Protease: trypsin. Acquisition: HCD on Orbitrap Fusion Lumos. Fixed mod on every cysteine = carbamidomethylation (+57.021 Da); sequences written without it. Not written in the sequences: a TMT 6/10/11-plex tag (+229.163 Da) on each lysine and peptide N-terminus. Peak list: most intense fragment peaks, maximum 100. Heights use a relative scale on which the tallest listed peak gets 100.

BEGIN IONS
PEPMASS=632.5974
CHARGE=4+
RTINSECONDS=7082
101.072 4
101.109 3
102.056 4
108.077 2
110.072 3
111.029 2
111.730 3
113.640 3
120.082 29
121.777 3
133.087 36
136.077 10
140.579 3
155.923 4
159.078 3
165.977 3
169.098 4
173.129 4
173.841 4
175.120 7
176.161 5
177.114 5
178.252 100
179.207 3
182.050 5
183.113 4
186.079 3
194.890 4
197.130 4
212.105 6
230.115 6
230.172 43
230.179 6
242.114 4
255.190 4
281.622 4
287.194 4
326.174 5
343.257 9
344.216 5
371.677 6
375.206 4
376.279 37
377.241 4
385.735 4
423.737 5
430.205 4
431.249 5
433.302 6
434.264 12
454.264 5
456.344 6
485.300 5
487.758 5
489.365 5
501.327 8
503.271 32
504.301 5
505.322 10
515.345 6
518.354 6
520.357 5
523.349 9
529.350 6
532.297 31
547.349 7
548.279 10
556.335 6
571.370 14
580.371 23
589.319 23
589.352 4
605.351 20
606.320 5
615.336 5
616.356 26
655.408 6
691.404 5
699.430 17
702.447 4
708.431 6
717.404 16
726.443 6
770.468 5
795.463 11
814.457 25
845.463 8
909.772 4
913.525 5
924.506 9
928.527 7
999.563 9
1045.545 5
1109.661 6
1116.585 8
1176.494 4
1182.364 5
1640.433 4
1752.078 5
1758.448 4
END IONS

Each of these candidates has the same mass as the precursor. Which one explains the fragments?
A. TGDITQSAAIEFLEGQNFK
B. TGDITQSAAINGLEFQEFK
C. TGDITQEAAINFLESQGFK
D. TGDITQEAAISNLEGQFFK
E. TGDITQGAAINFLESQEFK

Best fit: C

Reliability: confident, 99%
Fragment annotation:
imm Q	101.072
imm E	102.056
imm F	120.082
intact tag	230.172
internal-INF	375.206
y1	376.279
b3	503.271
y2	523.349
y3	580.371
b4	616.356
y4-NH3	691.404
y4	708.431
b5	717.404
y5	795.463
b6	845.463
y6	924.506
b8	1045.545
b9	1116.585